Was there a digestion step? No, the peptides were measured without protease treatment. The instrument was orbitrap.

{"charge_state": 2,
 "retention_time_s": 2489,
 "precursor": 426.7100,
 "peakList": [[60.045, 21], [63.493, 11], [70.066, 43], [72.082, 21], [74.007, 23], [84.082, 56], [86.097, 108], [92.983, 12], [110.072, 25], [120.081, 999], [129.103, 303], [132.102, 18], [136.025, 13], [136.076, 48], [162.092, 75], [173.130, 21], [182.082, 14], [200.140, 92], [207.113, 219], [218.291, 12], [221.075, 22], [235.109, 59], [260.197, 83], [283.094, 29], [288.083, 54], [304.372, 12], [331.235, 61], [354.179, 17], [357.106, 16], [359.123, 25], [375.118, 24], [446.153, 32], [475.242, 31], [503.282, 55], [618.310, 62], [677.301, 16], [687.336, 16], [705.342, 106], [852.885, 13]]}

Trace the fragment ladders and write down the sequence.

Precursor record: m/z 426.7100 | charge 2+ | neutral mass 851.405 Da.

y fragments, read from the C-terminus, starting with one water and one proton (19.018):
y1 132.102: +113.084 = L/I
y2 260.197: +128.095 = K
y3 331.235: +71.038 = A
y5 503.282: +172.047 = a gap that fits D + G (order open)
y6 618.310: +115.028 = D
y7 705.342: +87.032 = S
Spacing between the final y ion and MH+: 147.07 = F

Combined: FSD<gap 172.047>AKL. These steps give only the mass of each gap. L is written for L/I.

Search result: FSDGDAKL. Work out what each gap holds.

Gap 172.047 -> GD (172.048)
Peptide mass: 851.402 Da (calculated).

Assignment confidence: very high
Annotation: 132.102 y1; 260.197 y2; 331.235 y3; 503.282 y5; 618.310 y6; 705.342 y7; 235.109 b2; 687.336 y7-H2O; 207.113 a2; 200.140 internal AK; 288.083 internal DGD; 359.123 internal DGDA; 375.118 internal SDGD; 60.045 imm. S; 84.082 imm. K-NH3; 86.097 imm. L/I; 120.081 imm. F